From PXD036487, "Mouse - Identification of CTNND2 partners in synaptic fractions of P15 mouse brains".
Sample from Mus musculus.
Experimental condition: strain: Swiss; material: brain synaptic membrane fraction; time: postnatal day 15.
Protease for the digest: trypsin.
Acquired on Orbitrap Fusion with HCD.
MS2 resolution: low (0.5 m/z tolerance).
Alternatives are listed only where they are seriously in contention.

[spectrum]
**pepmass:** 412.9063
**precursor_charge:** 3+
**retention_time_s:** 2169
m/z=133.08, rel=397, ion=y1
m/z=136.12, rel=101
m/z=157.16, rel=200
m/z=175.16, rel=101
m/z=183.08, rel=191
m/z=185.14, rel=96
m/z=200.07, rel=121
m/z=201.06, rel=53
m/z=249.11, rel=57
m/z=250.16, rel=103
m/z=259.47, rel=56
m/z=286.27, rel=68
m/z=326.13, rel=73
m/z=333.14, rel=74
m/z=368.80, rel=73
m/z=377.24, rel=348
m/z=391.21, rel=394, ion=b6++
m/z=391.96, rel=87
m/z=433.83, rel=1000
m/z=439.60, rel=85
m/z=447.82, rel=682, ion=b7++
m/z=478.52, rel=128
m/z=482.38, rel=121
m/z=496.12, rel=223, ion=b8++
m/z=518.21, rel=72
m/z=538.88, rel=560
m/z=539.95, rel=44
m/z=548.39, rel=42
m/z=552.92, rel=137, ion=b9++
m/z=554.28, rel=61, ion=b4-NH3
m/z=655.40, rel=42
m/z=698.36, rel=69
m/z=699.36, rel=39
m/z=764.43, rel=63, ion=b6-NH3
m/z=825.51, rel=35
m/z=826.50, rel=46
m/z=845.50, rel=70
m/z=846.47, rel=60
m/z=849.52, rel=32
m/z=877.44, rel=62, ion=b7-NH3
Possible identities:
1. REERPLIPLN (confident)
Modifications: none
Chemical formula: C54H93N17O16
Precursor error: -1.3 ppm
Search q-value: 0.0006
Species: Mus musculus
Neutral mass: 1235.697 Da
Order taken from the database: R1-L6